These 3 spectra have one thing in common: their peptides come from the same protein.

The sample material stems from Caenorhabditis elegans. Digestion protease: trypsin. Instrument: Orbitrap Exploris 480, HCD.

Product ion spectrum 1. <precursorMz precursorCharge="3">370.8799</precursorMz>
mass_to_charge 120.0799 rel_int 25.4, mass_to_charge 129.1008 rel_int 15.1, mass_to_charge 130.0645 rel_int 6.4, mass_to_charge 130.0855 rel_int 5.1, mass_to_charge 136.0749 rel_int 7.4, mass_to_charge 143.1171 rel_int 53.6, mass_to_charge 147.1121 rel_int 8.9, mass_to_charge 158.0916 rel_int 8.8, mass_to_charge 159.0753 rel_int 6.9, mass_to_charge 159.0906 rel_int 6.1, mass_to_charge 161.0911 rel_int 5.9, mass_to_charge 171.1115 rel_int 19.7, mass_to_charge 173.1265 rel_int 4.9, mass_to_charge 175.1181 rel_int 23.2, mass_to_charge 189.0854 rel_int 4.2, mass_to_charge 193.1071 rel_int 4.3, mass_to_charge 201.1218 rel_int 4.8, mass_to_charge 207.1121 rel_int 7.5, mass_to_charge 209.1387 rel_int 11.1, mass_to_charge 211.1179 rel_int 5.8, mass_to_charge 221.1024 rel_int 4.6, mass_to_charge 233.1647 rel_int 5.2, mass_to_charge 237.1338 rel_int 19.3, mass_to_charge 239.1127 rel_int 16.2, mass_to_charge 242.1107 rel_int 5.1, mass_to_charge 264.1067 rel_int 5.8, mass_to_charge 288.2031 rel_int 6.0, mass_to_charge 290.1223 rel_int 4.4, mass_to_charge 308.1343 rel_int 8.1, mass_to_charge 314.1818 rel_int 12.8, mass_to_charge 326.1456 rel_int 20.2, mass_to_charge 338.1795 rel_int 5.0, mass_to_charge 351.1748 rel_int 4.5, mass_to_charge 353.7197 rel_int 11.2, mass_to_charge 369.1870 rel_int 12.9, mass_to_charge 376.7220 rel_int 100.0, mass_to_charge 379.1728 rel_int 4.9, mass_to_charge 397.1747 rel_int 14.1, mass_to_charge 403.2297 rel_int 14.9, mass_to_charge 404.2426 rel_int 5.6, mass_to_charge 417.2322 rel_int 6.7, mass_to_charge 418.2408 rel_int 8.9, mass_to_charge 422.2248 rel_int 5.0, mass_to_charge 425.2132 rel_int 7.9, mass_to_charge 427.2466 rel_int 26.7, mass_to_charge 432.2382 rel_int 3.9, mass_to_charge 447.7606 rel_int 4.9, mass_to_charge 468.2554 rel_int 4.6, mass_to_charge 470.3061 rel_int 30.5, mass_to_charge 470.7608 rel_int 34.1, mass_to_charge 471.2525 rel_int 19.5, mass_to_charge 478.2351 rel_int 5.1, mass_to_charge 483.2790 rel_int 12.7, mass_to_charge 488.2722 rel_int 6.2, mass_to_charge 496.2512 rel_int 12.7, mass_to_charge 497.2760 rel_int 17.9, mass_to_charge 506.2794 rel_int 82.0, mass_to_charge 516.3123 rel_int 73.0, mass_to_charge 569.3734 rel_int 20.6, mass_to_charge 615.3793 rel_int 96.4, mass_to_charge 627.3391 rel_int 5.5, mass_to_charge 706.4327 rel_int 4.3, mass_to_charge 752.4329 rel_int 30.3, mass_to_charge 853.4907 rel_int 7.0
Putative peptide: VASTHVLS[Formyl]LR, 90%
Ion assignments: 175.1181 (y1); 288.2031 (y2); 403.2297 (y3); 516.3123 (y4); 615.3793 (y5); 752.4329 (y6); 376.7220 (y6(2+)); 853.4907 (y7); 427.2466 (y7(2+)); 470.7608 (y8(2+)); 506.2794 (y9(2+)); 171.1115 (b2); 496.2512 (b5); 158.0916 (y1-NH3); 418.2408 (y7-H2O(2+)); 497.2760 (y9-H2O(2+)); 478.2351 (b5-H2O); 143.1171 (a2); 468.2554 (a5); 159.0753 (internal AS); 161.0911 (internal ST-CO); 189.0854 (internal ST); 209.1387 (internal HV-CO); 211.1179 (internal TH-CO); 221.1024 (internal TH-H2O); 237.1338 (internal HV); 239.1127 (internal TH); 308.1343 (internal STH-H2O); 326.1456 (internal STH); 338.1795 (internal THV); 425.2132 (internal STHV)

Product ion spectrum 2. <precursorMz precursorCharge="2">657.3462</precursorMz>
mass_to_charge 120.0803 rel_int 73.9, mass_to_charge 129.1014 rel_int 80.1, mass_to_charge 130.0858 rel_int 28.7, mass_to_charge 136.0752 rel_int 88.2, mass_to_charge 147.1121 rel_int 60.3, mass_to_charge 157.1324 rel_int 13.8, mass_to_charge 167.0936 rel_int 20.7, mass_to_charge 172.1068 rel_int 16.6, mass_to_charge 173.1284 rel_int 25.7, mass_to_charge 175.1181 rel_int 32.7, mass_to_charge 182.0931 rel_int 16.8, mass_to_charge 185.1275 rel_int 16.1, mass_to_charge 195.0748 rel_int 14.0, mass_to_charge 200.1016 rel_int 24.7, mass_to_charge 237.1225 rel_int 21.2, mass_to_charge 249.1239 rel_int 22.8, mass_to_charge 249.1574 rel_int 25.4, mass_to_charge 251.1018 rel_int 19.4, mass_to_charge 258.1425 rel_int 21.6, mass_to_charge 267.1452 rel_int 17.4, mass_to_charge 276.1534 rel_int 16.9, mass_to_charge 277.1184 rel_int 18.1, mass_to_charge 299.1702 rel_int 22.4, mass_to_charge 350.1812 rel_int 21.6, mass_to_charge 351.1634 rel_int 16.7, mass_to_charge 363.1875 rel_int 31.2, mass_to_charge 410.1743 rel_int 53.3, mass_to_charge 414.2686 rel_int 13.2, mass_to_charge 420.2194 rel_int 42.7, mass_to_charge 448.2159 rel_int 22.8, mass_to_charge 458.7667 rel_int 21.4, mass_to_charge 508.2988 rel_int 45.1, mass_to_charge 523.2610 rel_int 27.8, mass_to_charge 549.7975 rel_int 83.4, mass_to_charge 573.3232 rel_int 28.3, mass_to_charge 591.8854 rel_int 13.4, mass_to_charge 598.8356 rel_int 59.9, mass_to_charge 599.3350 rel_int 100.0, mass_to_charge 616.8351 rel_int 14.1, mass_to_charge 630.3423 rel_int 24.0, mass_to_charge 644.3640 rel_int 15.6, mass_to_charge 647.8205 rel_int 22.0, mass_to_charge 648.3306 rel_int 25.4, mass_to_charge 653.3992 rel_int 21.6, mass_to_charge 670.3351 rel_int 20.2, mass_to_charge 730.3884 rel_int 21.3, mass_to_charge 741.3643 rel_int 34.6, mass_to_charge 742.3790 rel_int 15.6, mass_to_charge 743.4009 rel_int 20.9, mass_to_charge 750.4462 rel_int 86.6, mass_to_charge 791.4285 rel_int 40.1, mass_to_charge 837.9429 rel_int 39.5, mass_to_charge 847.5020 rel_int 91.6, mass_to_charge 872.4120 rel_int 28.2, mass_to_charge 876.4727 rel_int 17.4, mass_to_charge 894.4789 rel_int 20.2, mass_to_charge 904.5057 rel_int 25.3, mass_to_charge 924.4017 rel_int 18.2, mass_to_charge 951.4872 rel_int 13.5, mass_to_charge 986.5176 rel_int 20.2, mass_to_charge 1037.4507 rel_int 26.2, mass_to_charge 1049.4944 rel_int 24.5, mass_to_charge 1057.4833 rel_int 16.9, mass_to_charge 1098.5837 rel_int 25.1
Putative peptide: SQH[Carbamidomethyl]LFAPISEK, 90%
Ion assignments: 147.1121 (y1); 276.1534 (y2); 363.1875 (y3); 573.3232 (y5); 644.3640 (y6); 791.4285 (y7); 904.5057 (y8); 1098.5837 (y9); 549.7975 (y9(2+)); 410.1743 (b3); 523.2610 (b4); 670.3351 (b5); 741.3643 (b6); 951.4872 (b8); 129.1014 (y1-H2O); 130.0858 (y1-NH3); 258.1425 (y2-H2O); 648.3306 (parent-H2O(2+)); 120.0803 (F immonium)

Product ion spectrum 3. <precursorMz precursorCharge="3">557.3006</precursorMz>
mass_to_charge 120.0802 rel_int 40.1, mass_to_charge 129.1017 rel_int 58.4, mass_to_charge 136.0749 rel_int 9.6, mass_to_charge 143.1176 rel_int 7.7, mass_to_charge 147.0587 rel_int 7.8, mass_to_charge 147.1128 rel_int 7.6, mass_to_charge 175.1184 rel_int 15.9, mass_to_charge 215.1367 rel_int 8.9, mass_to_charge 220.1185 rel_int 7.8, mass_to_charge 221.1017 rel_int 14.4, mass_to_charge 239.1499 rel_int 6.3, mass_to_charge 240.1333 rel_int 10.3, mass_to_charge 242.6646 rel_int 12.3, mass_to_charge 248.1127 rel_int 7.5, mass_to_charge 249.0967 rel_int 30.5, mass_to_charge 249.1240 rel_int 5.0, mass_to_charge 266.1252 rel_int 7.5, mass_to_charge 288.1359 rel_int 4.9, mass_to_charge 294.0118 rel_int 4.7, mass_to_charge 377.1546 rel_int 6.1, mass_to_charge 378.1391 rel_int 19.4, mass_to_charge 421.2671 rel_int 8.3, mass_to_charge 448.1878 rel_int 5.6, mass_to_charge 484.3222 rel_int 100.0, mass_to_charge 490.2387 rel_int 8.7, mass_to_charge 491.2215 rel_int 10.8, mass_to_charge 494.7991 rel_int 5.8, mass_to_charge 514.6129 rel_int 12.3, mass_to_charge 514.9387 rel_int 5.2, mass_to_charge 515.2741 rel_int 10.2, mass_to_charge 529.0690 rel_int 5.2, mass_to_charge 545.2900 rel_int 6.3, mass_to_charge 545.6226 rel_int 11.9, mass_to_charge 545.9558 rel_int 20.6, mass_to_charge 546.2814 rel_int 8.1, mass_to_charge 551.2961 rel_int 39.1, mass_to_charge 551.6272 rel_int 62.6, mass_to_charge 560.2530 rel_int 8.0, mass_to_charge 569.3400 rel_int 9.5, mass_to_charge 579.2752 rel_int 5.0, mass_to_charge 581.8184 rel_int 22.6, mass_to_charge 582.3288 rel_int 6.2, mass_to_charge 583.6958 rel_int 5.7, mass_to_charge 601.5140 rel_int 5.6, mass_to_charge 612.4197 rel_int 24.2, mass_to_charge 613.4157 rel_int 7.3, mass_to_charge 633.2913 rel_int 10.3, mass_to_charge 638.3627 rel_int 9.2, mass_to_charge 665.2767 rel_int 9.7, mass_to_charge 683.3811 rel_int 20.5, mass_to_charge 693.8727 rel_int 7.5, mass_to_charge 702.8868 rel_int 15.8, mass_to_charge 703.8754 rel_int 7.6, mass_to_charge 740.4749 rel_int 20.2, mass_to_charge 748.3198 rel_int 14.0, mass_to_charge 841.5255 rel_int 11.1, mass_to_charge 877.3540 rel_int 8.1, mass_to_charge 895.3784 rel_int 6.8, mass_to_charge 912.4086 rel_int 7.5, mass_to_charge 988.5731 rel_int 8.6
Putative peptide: QHEIC[Propionamide]FTQKPVLR, 90%
Ion assignments: 175.1184 (y1); 484.3222 (y4); 242.6646 (y4(2+)); 612.4197 (y5); 740.4749 (y6); 841.5255 (y7); 421.2671 (y7(2+)); 494.7991 (y8(2+)); 581.8184 (y9(2+)); 638.3627 (y10(2+)); 702.8868 (y11(2+)); 514.6129 (y12(3+)); 266.1252 (b2); 693.8727 (y11-H2O(2+)); 248.1127 (b2-H2O); 249.0967 (b2-NH3); 377.1546 (b3-H2O); 378.1391 (b3-NH3); 490.2387 (b4-H2O); 491.2215 (b4-NH3); 665.2767 (b5-NH3); 912.4086 (b7-H2O); 551.2961 (parent-H2O(3+)); 551.6272 (parent-NH3(3+)); 249.1240 (internal FT); 288.1359 (internal IC[Propionamide]); 120.0802 (F immonium)

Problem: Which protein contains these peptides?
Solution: Vitellogenin-6 (vit-6, P18948).